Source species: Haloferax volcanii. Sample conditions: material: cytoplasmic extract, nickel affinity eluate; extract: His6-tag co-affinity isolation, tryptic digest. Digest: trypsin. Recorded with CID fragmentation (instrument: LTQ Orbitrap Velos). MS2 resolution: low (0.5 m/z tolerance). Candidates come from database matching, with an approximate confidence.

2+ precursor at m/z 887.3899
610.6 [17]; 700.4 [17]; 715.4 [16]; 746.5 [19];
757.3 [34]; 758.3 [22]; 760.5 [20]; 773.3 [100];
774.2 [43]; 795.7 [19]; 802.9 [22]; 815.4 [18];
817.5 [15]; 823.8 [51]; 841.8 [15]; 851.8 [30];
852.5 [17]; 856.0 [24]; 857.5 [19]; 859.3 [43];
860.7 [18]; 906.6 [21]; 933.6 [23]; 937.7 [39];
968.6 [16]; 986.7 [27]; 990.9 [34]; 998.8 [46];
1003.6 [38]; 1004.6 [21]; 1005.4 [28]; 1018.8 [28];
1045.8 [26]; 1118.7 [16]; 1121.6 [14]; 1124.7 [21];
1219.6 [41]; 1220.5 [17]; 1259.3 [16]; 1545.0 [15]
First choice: GATPEVTDVFGHYEDH (99%)
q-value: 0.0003
Measured neutral mass: 1772.765 Da
Peak labels: 773.3 [y13²⁺], 823.8 [y14²⁺], 859.3 [y15²⁺], 1219.6 [y10], 1003.6 [y8], 757.3 [y6], 758.3 [y6 iso1], 1004.6 [y8 iso1], 1220.5 [y10 iso1], 610.6 [y10²⁺], 700.4 [y5], 1118.7 [y9]